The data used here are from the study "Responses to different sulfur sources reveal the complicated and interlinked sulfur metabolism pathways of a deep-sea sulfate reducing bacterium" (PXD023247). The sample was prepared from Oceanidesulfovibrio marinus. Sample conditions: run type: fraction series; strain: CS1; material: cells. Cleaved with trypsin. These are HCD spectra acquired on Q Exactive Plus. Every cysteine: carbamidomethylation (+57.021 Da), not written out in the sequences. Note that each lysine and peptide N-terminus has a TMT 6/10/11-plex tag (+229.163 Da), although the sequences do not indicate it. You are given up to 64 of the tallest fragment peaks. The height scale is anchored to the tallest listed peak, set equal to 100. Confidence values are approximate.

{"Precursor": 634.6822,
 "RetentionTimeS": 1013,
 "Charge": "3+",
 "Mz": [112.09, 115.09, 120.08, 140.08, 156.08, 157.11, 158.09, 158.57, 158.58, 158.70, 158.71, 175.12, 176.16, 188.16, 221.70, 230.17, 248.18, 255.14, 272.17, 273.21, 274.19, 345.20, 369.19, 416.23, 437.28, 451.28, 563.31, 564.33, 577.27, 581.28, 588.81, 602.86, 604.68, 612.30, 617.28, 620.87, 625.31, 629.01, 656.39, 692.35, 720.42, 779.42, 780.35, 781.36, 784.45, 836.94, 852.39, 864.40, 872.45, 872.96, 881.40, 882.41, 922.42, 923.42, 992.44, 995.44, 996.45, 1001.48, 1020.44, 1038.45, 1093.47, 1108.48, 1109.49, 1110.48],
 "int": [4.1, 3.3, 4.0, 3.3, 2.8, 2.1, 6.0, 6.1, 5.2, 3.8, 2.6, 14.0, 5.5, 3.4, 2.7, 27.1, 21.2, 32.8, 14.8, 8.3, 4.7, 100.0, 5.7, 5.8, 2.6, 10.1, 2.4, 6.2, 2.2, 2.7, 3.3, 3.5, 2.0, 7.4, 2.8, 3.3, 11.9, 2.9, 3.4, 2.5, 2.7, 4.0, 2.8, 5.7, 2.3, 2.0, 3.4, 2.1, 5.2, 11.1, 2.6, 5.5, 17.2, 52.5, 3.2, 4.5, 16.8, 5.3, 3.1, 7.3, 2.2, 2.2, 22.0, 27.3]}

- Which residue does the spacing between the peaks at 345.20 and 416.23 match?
  Taking the difference yields 71.03, in agreement with alanine (A), residue mass 71.04.

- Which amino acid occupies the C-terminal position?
  Arginine, R.

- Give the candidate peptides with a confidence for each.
  DAQKPELAQQCR
Match confidence: very high, 99%

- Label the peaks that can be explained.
  112.09 [immonium R-NH3], 157.11 [y1-H2O+], 158.09 [y1-NH3+], 175.12 [y1+], 230.17 [tag ion], 345.20 [b1+], 416.23 [b2+], 451.28 [b4++], 564.33 [b6++], 620.87 [b7++], 629.01 [parent-NH3+++], 656.39 [b8++], 720.42 [b9++], 779.42 [y11++], 784.45 [b10++], 1001.48 [y8+]

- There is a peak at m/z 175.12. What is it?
  m/z 175.12, ion y1+, the last residue (R), charge 1+.

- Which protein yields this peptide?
  Tetratricopeptide repeat protein (DQK91_03965, A0A6P1ZN43), residues 186 to 197.

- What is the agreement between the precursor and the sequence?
  By calculation the m/z is 634.6804, which means an error of +2.8 ppm.